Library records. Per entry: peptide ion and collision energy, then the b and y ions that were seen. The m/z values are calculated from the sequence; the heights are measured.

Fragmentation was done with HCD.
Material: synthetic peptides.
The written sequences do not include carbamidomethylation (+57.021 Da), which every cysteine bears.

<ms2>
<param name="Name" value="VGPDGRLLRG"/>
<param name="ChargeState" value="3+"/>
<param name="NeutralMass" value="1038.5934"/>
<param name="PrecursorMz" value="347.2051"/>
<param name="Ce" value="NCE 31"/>
<mz>157.097 307.708 336.219 345.224 393.733 442.259 458.309 470.770</mz>
<int>5 4 62 2 20 29 5 100</int>
<ann>"b2" "y5 2+" "y6 2+" "y3" "y7 2+" "y8 2+" "y4" "y9 2+"</ann>
</ms2>

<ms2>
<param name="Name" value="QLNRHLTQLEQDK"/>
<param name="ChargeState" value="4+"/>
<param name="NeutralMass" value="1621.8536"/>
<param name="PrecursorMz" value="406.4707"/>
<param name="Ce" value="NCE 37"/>
<mz>147.113 242.150 262.140 316.666 325.180 381.722 390.198 432.246 487.761 496.275 512.294 519.241 632.325 634.341 649.353 762.437 863.485 991.543</mz>
<int>61 5 58 46 24 15 15 34 31 21 17 25 100 8 48 7 9 2</int>
<ann>"y1" "b2" "y2" "y5 2+" "b5 2+" "b6 2+" "y3" "b7 2+" "y8 2+" "b8 2+" "b4" "y4" "y5" "y10 2+" "b5" "b6" "b7" "b8"</ann>
</ms2>

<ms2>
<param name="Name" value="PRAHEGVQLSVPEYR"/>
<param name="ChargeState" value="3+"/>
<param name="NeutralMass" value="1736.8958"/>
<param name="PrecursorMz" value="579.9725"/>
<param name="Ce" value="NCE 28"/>
<mz>175.119 231.632 254.161 282.642 296.154 324.664 338.182 374.198 438.228 462.257 467.225 494.770 538.286 564.278 574.309 587.820 591.300 648.321 663.346 700.868 747.390 750.378 863.462 875.448 988.532 991.521 1147.611 1174.633</mz>
<int>4 2 1 18 4 26 17 24 100 9 1 33 25 90 15 7 7 9 16 1 28 67 39 10 1 16 2 3</int>
<ann>"y1" "b4 2+" "b2" "y4 2+" "b5 2+" "b6 2+" "y2" "b7 2+" "b8 2+" "b4" "y3" "b9 2+" "b10 2+" "y4" "y10 2+" "b11 2+" "b5" "b6" "y5" "b13 2+" "b7" "y6" "y7" "b8" "b9" "y8" "y10" "b11"</ann>
</ms2>

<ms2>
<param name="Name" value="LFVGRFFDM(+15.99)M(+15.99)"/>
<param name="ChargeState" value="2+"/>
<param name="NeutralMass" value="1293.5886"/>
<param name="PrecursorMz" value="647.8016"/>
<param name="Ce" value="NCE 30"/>
<mz>166.053 261.160 313.089 360.228 428.116 491.761 517.725 565.279 573.351 575.184 591.260 720.419 722.252 867.488 878.354 935.375 982.515 1034.443 1129.550 1181.512</mz>
<int>40 100 28 5 19 3 10 2 13 5 5 7 2 19 3 55 34 74 13 12</int>
<ann>"y1" "b2" "y2" "b3" "y3" "b8 2+" "y8 2+" "b9 2+" "b5" "y4" "y9 2+" "b6" "y5" "b7" "y6" "y7" "b8" "y8" "b9" "y9"</ann>
</ms2>

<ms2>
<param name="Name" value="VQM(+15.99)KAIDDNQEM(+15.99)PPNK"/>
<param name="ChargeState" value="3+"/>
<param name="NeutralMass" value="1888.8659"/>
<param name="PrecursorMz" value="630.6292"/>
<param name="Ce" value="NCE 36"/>
<mz>147.113 228.134 261.156 358.208 375.170 401.710 455.261 459.223 503.265 516.245 574.302 602.297 687.386 731.339 758.359 802.413 859.398 917.440 1031.483 1088.468 1203.495</mz>
<int>5 22 5 18 4 1 100 2 4 3 7 22 5 19 1 5 5 4 2 2 3</int>
<ann>"y1" "b2" "y2" "y3" "b3" "b7 2+" "y4" "b8 2+" "b4" "b9 2+" "b5" "y5" "b6" "y6" "y13 2+" "b7" "y7" "b8" "b9" "y9" "y10"</ann>
</ms2>